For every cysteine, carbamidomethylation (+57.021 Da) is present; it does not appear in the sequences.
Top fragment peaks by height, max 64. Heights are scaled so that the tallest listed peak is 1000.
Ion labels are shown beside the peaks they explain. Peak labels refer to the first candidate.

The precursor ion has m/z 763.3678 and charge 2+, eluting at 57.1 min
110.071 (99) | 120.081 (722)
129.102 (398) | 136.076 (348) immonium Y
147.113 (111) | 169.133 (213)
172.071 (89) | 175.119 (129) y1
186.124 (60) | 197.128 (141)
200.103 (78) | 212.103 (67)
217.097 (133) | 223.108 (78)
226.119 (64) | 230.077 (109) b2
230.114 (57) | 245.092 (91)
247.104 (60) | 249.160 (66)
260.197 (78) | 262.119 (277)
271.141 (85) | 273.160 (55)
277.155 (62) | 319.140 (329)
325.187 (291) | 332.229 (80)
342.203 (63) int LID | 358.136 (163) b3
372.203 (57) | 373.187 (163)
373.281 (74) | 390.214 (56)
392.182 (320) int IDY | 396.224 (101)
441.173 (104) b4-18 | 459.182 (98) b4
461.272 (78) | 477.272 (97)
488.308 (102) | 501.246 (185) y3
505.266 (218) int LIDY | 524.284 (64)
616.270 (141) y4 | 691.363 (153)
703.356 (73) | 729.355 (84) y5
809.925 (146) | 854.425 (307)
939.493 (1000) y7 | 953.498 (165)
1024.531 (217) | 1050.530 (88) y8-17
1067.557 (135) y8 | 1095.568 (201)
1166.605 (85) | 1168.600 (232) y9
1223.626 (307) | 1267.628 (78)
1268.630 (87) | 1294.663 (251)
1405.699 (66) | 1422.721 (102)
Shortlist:
1. NDQTQPLIDYYR | 99%
PTMs: none | Monoisotopic mass: 1524.7209 Da | Precursor mass error: +0.1 ppm | Intensity explained: 33% | Bond coverage: 8 of 11 | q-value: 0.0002 | Specificity: one end was not made by the enzyme | Residues the ladder does not order: N1-D2, P6-L7

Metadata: The sample was digested using trypsin. The measurements used Orbitrap Exploris 480 as the mass spectrometer and HCD for fragmentation.